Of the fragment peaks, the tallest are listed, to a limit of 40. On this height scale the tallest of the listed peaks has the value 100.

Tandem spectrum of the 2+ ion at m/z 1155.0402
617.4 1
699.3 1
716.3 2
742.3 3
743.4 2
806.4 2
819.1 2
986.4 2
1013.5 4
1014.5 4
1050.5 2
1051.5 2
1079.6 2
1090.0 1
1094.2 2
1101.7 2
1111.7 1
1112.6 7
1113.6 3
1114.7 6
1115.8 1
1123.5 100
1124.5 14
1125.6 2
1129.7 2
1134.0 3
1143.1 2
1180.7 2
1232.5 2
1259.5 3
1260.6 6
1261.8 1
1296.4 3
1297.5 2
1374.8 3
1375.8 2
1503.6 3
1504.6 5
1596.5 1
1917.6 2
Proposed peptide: [TMT6plex]-VTM[Oxidation]NDEDMDTYVFAVGTR - 0.60 / anything else - 0.40
Labelled peaks: 806.4 b5; 1013.5 y9; 1050.5 b7; 1259.5 y11; 1296.4 b9; 1297.5 b9 iso1; 1374.8 y12; 1375.8 y12 iso1; 1503.6 y13

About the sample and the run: The sample under study is from Mus musculus. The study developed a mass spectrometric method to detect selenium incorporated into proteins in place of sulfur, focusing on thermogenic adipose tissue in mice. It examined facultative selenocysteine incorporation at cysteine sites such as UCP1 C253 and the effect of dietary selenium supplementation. Enzymatic digestion was performed using trypsin. MS/MS on LTQ Orbitrap Velos, fragmentation by CID. The fragment scans are low resolution (about ±0.5 m/z).